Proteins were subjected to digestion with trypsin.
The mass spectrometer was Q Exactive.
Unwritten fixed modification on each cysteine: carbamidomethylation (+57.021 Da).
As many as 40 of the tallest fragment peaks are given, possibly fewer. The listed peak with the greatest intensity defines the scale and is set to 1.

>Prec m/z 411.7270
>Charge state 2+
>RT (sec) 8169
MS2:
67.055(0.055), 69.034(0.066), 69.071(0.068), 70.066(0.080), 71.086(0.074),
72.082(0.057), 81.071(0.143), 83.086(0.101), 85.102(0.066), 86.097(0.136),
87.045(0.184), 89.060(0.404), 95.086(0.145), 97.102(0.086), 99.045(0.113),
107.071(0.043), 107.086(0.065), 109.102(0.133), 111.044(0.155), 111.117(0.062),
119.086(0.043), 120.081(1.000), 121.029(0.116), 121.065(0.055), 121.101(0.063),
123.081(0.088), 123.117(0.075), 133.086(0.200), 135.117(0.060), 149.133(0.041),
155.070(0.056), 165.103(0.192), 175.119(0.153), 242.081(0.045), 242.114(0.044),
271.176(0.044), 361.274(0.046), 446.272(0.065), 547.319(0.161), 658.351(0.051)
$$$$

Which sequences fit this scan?
FQTSAIR
Match confidence: secure
Close rivals: none close

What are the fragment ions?
86.097 Imm-L/I, 120.081 Imm-F, 175.119 y1, 271.176 y2-17, 446.272 y4, 547.319 y5, 658.351 y6-17

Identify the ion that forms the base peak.
m/z 120.081 is identified as Imm-F, representing the immonium ion of phenylalanine.